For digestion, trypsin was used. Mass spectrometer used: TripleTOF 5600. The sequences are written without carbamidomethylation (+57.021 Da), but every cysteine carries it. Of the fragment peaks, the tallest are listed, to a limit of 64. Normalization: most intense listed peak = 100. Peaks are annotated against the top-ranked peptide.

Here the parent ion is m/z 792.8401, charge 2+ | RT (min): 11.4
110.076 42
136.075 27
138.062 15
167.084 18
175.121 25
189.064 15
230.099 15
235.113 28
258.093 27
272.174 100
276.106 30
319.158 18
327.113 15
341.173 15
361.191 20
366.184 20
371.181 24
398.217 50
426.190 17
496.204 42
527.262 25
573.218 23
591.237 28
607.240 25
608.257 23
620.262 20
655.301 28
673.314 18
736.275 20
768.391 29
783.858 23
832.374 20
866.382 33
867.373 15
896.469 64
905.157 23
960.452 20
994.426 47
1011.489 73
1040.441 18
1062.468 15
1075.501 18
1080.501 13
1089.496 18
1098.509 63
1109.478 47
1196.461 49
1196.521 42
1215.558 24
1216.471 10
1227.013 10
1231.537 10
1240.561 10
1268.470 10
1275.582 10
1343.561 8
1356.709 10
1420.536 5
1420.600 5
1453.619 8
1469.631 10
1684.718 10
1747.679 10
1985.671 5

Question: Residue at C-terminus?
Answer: Arginine, R.

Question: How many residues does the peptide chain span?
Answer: The peptide has 15 residues.

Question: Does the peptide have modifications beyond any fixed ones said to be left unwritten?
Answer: Yes. Modification list: phosphorylation on S13.

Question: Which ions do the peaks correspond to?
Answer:
- 175.12: y_1 +R
- 272.17: y_2 +P
- 496.20: y_4 +GS(ph)
- 866.38: y_7 +LQE
- 994.43: y_9 +GA
- 1109.48: y_10 +D
- 1196.52: y_11 +S
- 655.30: y_12²⁺ +L
- 1453.62: y_14 +GS
- 276.11: b_3 +MGS
- 591.24: b_6 +LSD
- 832.37: b_9 +GAL
- 960.45: b_10 +Q
- 1089.50: b_11 +E
- 398.22: y_4-H3PO4
- 527.26: y_5-H3PO4
- 736.28: y_6-NH3
- 768.39: y_7-H3PO4
- 896.47: y_9-H3PO4
- 1011.49: y_10-H3PO4
- 1098.51: y_11-H3PO4
- 258.09: b_3-H2O
- 371.18: b_4-H2O
- 1215.56: b_13-H3PO4

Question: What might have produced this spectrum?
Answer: MGSLSDGALQEGS(ph)PR (prob. 99%)

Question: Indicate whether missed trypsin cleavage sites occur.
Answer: Missed sites: 0.

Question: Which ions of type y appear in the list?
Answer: y1, y2, y4, y7, y9, y10, y11, y12 and y14.

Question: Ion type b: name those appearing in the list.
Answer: b3, b6, b9, b10 and b11.

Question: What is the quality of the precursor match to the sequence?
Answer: The computed m/z is 792.8398; the error is therefore +0.4 ppm.